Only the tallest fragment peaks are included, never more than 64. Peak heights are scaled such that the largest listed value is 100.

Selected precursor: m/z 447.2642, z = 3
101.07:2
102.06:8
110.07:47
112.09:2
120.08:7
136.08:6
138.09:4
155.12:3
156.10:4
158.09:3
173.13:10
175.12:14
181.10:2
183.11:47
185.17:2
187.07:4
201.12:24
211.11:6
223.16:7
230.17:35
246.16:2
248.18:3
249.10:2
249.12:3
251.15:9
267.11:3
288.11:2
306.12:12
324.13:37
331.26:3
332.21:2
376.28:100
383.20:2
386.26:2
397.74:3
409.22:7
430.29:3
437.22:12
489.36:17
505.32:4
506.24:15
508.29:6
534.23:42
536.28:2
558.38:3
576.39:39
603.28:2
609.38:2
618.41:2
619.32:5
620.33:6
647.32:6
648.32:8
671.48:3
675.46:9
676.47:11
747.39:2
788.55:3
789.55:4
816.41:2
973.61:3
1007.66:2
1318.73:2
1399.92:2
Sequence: EVGEHLVSIK[TMT6plex]
Chance of being right: 99%
Modifications: a TMT 6/10/11-plex tag on K10; Error: -0.2 ppm; Bond coverage: 5 of 9; Taxon: Homo sapiens; Neutral mass: 1338.771 Da; Order not shown by the fragments: E1-H5
Marked peaks: 376.28 -> y1 +K[TMT6plex], 489.36 -> y2 +I, 576.39 -> y3 +S, 675.46 -> y4 +V, 788.55 -> y5 +L, 558.38 -> y3-H2O, 386.26 -> y5-NH3²⁺, 211.11 -> b2-H2O, 534.23 -> b5-H2O, 647.32 -> b6-H2O, 102.06 -> a1, 201.12 -> a2, 187.07 -> GE internal, 223.16 -> HL-CO internal, 249.10 -> EH-H2O internal, 251.15 -> HL internal, 267.11 -> EH internal, 306.12 -> GEH-H2O internal, 324.13 -> GEH internal, 437.22 -> GEHL internal, 110.07 -> immonium H, 230.17 -> whole tag

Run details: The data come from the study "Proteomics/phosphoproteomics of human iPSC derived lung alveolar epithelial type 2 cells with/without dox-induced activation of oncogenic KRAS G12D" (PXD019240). The sample is from Homo sapiens. Experimental condition: strain: iPSC line with NKX2-1 GFP and SFTPC tdTomato reporters; material: iPSC-derived alveolar epithelial type 2 cells; genotype: doxycycline-inducible KRAS G12D in AAVS1; extract: whole proteome; tmt mix: doxycycline vs vehicle. Digestion of the proteins employed trypsin. The instrument in this experiment was Q Exactive HF-X. Fragment m/z values are singly charged equivalents where a charge could be assigned, and as recorded otherwise.